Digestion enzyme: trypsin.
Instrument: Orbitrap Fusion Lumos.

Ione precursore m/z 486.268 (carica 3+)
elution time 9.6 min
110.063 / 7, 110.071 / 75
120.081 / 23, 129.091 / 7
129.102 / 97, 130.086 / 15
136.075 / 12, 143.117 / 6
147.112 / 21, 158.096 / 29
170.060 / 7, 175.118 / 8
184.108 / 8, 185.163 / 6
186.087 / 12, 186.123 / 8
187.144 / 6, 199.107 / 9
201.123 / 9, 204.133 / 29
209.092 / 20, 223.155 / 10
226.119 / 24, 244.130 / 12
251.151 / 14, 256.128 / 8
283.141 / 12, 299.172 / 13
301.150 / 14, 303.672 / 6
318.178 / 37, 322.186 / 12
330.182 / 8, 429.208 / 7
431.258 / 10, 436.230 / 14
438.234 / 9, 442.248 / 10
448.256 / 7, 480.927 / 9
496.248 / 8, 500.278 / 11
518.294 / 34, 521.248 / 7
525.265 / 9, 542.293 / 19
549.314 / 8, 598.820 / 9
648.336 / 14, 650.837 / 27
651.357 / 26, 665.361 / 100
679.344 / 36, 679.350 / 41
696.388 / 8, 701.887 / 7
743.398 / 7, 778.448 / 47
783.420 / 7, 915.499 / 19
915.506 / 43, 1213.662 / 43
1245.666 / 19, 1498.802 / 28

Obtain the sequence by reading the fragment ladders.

Neutral mass 1455.782 Da (precursor m/z 486.268, 3+).

y series, read from the C-terminus, beginning at water plus a proton (19.018):
y1 147.112: +128.094 = K
y2 204.133: +57.021 = G
y3 318.178: +114.045 = N
y4 431.258: +113.080 = L/I
y5 518.294: +87.036 = S
y6 665.361: +147.067 = F
y7 778.448: +113.087 = L/I
y8 915.506: +137.058 = H
y ion 1213.662: +298.156 = a gap of unknown composition
From the last y ion up to MH+: 243.13 = a gap that fits D + K, or R + S (order open)

b ladder (N-terminus first), start = proton (1.007):
b2 244.130: +243.123 = a gap that fits D + K, or R + S (order open)
b4 429.208: +185.078 = a gap that fits A + N, or G + Q (order open)
b5 542.293: +113.085 = L/I
b6 679.350: +137.057 = H

These singly charged ions give only part of the sequence: <243.123><185.078>LHLFSLNGK. I and L are not distinguished.

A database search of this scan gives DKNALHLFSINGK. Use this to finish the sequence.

DK accounts for the 243.123 gap (calc. 243.122).
NA accounts for the 185.078 gap (calc. 185.080).
The whole peptide comes to 1455.783 Da, against 1455.782 measured.

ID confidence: secure
Fragment annotation: 147.112 is y(1), 204.133 is y(2), 318.178 is y(3), 431.258 is y(4), 518.294 is y(5), 665.361 is y(6), 778.448 is y(7), 915.506 is y(8), 1213.662 is y(11), 244.130 is b(2), 429.208 is b(4), 542.293 is b(5), 679.350 is b(6), 129.102 is y(1)-H2O, 130.086 is y(1)-NH3, 186.123 is y(2)-H2O, 301.150 is y(3)-NH3, 500.278 is y(5)-H2O, 648.336 is y(6)-NH3, 598.820 is y(11)-NH3²⁺, 226.119 is b(2)-H2O, 525.265 is b(5)-NH3, 330.182 is a(3), 651.357 is a(6), 186.087 is NA internal, 201.123 is SI internal, 223.155 is LH-CO internal, 251.151 is LH internal, 299.172 is NAL internal, 322.186 is ALH internal, 436.230 is NALH internal, 110.071 is H immonium, 120.081 is F immonium